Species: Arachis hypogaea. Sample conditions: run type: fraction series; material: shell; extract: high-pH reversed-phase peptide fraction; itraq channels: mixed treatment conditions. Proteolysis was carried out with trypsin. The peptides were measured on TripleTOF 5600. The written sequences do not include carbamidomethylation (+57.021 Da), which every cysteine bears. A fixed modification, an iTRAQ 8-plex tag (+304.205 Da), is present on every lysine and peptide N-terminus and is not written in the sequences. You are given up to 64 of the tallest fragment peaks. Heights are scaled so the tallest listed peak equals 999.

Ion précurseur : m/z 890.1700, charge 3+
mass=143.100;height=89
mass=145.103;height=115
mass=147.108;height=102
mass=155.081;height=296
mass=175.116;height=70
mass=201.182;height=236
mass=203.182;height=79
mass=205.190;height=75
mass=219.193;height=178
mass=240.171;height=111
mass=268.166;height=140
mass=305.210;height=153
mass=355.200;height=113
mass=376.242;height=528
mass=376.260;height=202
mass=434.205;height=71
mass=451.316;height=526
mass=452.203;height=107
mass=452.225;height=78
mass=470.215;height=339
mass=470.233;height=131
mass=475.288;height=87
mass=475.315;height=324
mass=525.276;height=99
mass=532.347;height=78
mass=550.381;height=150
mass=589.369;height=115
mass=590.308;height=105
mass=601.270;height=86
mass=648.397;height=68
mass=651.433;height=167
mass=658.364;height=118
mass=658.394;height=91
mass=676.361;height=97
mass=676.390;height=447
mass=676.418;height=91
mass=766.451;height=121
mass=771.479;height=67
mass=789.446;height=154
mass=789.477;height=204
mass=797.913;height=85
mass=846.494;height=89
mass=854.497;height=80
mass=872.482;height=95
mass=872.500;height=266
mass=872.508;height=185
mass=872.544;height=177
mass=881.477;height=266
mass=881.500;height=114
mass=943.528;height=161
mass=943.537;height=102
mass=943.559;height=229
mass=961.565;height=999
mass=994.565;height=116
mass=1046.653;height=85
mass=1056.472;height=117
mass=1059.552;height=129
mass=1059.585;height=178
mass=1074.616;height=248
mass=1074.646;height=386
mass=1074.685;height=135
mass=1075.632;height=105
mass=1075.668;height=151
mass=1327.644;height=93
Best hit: AVGGSLTAIPGISDMIDDTVK (prob. 99%)
Mods: only the fixed ones; Calculated monoisotopic mass: 2667.4614 Da; Error: +10.0 ppm; Cleavages seen: 13 of 20; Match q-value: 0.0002; Residues the ladder does not order: A1-V2, T7-A8, P10-M15
Peak identities: 155.081 -> internal-PG; 268.166 -> internal-IPG; 305.210 -> intact tag; 451.316 -> y1; 475.315 -> b2; 532.347 -> b3; 550.381 -> y2; 589.369 -> b4; 648.397 -> a5; 651.433 -> y3; 658.394 -> b5-H2O; 676.390 -> b5; 766.451 -> y4; 771.479 -> b6-H2O; 789.477 -> b6; 797.913 -> y12++; 872.508 -> b7-H2O; 881.477 -> y5; 943.559 -> b8-H2O; 961.565 -> b8; 994.565 -> y6; 1074.646 -> b9